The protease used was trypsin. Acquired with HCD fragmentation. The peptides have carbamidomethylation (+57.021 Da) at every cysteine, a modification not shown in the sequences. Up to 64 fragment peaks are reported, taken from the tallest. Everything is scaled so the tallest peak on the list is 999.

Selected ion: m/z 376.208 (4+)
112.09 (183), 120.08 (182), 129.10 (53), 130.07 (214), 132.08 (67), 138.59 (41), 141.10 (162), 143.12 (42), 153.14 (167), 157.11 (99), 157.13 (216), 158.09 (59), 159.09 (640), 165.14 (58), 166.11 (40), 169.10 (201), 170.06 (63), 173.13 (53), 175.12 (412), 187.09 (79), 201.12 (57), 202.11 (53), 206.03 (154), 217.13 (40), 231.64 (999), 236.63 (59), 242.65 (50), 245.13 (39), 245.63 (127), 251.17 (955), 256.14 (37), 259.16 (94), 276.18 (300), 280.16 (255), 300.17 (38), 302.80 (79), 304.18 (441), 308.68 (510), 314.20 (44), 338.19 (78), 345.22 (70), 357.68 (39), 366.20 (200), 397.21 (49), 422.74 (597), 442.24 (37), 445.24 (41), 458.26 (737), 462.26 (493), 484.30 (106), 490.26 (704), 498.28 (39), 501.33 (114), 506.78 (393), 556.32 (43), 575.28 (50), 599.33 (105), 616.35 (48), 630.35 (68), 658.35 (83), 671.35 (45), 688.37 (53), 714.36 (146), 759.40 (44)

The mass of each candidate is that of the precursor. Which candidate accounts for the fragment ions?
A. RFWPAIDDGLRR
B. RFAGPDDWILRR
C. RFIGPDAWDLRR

A: RFWPAIDDGLRR.

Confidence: 0.99
Peak labels: 251.17 y4²⁺ | 458.26 y8²⁺ | 490.26 b3 | 159.09 immonium W | 422.74 y7²⁺ | 308.68 y5²⁺ | 462.26 a3 | 304.18 b2 | 175.12 y1 | 506.78 y9²⁺ | 276.18 a2 | 169.10 int(PA) | 366.20 y6²⁺ | 112.09 immonium R-NH3 | 120.08 immonium F | 141.10 int(PA-CO) | 714.36 y6-NH3 | 245.63 b3²⁺ | 501.33 y4 | 484.30 y4-NH3 | 599.33 y5-NH3 | 157.11 y1-H2O | 658.35 b5 | 338.19 y9³⁺ | 630.35 a5 | 158.09 y1-NH3 | 236.63 b3-H2O²⁺ | 242.65 y4-NH3²⁺ | 397.21 int(PAID) | 616.35 y5 | 314.20 y2-NH3 | 166.11 y2²⁺ | 357.68 y6-NH3²⁺ | 300.17 y5-NH3²⁺ | 442.24 int(DGLR)